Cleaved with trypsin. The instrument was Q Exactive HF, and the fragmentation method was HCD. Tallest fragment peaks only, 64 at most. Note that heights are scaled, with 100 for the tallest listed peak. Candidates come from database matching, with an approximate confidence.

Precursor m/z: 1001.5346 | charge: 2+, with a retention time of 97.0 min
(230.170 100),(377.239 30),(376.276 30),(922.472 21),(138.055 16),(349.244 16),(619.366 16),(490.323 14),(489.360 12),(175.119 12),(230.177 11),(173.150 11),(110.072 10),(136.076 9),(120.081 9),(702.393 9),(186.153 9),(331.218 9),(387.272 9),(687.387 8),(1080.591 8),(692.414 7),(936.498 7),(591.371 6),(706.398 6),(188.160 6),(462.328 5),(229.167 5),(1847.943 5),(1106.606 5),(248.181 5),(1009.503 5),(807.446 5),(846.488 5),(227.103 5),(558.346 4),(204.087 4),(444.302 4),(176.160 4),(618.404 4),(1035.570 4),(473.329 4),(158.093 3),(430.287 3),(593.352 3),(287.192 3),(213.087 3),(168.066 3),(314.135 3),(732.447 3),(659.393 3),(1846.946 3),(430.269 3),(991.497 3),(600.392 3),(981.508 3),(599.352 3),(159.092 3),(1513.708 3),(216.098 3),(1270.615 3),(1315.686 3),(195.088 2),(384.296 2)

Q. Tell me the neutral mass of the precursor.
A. From (m/z − 1.00728) × 2 we get 2001.055 Da.

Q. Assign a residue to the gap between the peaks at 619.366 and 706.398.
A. A difference of 87.032 is observed; it matches serine (S), residue mass 87.032.

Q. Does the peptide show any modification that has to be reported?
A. Yes - a TMT 6/10/11-plex tag on the N-terminus and a TMT 6/10/11-plex tag on K13.

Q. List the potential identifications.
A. (tmt)-FLESTDSFNNELK(tmt), confident

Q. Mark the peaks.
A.
120.08 → immonium F
230.17 → intact tag
349.24 → a1
376.28 → y1
377.24 → b1
462.33 → a2
489.36 → y2
490.32 → b2
591.37 → a3
600.39 → y3-18
618.40 → y3
619.37 → b3
706.40 → b4
732.45 → y4
807.45 → b5
846.49 → y5
922.47 → b6
981.51 → a7
991.50 → b7-18
1009.50 → b7
1080.59 → y7
1270.62 → b9
1513.71 → b11
Likely also present: (tmt)-SLYQSAGVAPESFEYIEAHGTGTK(tmt) (3+), giving b2 430.29, b3 593.35, y5 692.41, b7 936.50, b8 1035.57, b9 1106.61